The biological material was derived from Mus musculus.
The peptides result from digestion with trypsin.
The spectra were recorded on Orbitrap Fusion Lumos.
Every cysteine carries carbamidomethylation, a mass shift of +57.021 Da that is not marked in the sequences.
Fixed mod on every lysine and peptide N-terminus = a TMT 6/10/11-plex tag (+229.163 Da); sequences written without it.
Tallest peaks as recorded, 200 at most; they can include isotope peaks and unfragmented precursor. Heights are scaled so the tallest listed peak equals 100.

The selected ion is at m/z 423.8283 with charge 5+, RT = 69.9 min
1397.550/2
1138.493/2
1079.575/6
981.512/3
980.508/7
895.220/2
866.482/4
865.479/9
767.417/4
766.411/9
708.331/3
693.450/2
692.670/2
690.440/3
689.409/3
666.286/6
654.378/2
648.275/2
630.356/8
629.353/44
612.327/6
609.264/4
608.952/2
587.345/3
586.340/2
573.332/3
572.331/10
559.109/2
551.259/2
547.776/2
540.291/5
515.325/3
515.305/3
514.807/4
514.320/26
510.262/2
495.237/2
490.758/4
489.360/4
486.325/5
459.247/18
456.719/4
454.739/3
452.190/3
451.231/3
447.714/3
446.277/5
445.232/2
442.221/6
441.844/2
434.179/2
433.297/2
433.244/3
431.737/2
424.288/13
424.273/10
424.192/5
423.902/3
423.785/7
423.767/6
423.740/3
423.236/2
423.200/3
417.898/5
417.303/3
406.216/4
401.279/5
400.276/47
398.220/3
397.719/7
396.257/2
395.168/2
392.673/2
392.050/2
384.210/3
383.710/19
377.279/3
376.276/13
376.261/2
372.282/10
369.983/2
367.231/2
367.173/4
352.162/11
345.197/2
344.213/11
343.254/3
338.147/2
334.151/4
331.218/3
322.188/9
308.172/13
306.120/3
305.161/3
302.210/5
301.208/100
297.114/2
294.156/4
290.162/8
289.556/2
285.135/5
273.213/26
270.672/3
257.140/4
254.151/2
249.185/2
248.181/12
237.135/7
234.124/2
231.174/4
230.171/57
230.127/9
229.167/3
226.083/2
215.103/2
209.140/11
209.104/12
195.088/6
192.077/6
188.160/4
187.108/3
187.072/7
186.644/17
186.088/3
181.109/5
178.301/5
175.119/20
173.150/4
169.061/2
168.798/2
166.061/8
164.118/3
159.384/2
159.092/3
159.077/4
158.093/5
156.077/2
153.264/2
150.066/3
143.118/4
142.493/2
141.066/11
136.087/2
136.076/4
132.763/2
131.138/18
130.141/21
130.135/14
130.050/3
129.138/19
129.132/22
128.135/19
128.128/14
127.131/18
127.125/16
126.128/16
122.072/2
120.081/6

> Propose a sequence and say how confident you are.
AVNAGGEAHVDVHGIHFR, probability 0.99

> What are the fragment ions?
301.208 (b1); 230.171 (intact tag); 400.276 (b2); 629.353 (y5); 273.213 (a1); 514.320 (b3); 129.132 (reporter); 130.141 (reporter); 175.119 (y1); 129.138 (reporter); 383.710 (y6(2+)); 128.135 (reporter); 459.247 (y3); 131.138 (reporter); 127.131 (reporter); 127.125 (reporter); 126.128 (reporter); 128.128 (reporter); 130.135 (reporter); 308.172 (int(AHV)); 209.104 (int(AH)); 209.140 (int(HV-CO)); 352.162 (int(HVD)); 372.282 (a2); 572.331 (y4); 766.411 (y6); 322.188 (y2); 230.127 (y3(2+)); 865.479 (y7); 630.356 (y5 13C); 980.508 (y8); 237.135 (int(HV)); 187.072 (int(GE)); 195.088 (int(HG)); 120.081 (imm(F)); 612.327 (y5-NH3); 442.221 (y3-NH3); 1079.575 (y9); 181.109 (int(AH-CO)); 158.093 (y1-NH3); 486.325 (a3); 285.135 (int(HF)); 302.210 (b1 13C); 540.291 (y9(2+)); 401.279 (b2 13C); 159.077 (int(GE-CO)); 767.417 (y6 13C); 406.216 (y10(3+)); 257.140 (int(HF-CO)); 866.482 (y7 13C); 490.758 (y8(2+)); 231.174 (intact tag 13C); 294.156 (int(VHG)); 384.210 (y6(2+) 13C); 423.200 (int(AHVD)); 451.231 (int(HVDV)); 573.332 (y4 13C); 187.108 (int(VD-CO)); 305.161 (y2-NH3); 515.325 (b3 13C); 433.244 (y7(2+)); 398.220 (int(IHF)); 186.088 (int(NA)); 981.512 (y8 13C); 215.103 (int(VD)); 445.232 (int(HGIH)); 510.262 (b9-NH3(2+)); 338.147 (int(EAH)); 395.168 (int(GEAH)); 169.061 (int(GE-H2O))